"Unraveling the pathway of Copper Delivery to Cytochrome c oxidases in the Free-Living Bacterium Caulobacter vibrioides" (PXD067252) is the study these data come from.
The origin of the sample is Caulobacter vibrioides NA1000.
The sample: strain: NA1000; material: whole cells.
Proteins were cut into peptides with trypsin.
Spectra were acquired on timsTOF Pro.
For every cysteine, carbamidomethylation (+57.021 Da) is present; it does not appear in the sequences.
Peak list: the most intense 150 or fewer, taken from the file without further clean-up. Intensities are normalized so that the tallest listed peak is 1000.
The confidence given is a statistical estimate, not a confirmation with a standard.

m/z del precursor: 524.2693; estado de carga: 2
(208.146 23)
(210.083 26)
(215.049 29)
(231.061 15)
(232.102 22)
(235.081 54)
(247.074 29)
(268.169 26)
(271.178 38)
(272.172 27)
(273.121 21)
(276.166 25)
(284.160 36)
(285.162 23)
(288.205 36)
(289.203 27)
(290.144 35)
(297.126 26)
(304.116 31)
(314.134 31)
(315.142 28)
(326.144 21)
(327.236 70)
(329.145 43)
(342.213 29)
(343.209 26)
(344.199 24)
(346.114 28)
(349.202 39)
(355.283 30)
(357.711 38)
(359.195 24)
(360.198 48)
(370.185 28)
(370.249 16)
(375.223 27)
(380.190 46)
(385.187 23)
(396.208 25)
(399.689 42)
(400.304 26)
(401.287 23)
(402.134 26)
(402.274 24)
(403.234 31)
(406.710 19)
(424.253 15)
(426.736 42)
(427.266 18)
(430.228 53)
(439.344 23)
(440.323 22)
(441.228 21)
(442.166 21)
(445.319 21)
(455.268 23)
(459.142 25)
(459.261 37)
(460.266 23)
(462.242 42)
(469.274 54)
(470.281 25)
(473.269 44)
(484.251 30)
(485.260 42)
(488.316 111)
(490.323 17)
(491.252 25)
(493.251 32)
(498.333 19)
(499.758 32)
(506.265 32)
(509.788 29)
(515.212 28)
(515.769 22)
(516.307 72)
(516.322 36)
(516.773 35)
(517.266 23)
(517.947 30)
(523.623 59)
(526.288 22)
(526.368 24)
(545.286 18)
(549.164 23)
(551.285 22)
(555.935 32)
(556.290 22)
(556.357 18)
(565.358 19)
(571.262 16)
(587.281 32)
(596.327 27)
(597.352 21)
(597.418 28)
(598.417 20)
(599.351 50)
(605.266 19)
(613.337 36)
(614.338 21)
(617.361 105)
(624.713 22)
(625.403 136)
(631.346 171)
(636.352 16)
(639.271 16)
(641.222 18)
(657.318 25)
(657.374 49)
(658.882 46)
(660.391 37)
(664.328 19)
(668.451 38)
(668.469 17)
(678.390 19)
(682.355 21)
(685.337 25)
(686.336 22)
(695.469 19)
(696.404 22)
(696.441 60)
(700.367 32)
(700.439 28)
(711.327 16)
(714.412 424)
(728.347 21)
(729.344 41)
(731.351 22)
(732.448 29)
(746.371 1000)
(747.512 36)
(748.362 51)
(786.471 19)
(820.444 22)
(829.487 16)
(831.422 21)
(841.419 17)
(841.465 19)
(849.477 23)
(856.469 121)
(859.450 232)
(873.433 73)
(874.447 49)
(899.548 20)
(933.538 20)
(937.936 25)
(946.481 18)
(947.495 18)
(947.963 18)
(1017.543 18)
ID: TSIN(deam)DLLRD
Confidence in the match: 99%
Next best: none
Chemical formula: C43H74N12O18
Share of listed intensity explained: 28%
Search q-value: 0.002
Protein: 2,3,4,5-tetrahydropyridine-2,6-dicarboxylate N-succinyltransferase (dapD, Q9ABE7)
Protein positions: 268-276
Protein's organism: Caulobacter vibrioides
Measured neutral mass: 1046.524 Da
Order not fixed by the main ion series: R8-D9
Annotated peaks: y2+ (290.144) | y3+ (403.234) | y4+ (516.307) | y5+ (631.346) | y6+ (746.371) | y7+ (859.450) | y7++ (430.228) | y8+ (946.481) | y2-NH3+ (273.121) | y5-H2O+ (613.337) | y6-H2O+ (728.347) | y6-NH3+ (729.344) | b3-H2O+ (284.160) | y5-H2O+ isotope (614.338)